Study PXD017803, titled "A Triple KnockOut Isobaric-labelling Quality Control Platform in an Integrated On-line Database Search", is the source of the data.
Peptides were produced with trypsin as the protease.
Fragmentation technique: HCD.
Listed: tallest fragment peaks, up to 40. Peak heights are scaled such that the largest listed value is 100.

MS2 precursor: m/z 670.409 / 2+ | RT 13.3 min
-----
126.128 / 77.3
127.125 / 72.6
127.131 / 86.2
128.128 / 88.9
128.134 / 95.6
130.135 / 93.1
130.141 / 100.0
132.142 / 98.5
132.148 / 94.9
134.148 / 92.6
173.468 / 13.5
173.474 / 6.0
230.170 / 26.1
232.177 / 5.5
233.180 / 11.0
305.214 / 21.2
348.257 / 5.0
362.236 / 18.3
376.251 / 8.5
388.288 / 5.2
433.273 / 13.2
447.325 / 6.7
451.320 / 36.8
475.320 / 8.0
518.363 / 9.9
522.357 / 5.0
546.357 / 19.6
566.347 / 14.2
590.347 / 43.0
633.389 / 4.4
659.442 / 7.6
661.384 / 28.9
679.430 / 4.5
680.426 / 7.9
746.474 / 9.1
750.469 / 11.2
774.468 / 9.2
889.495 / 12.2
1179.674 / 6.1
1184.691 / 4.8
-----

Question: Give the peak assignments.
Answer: 451.320 y1+ +K(+304.21) | 566.347 y2+ +D | 679.430 y3+ +I | 750.469 y4+ +A | 362.236 b1+ +(+304.21)-G | 475.320 b2+ +L | 590.347 b3+ +D | 661.384 b4+ +A | 774.468 b5+ +I | 889.495 b6+ +D | 447.325 a2+ | 633.389 a4+ | 746.474 a5+ | 305.214 whole tag

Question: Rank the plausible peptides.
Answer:
- (+304.21)-GLDAIDK(+304.21)	almost certain

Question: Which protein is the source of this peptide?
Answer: Plasma membrane ATPase 1 (PMA1, P05030), residues 418 to 424; the same sequence is also encoded elsewhere (other genes: 1).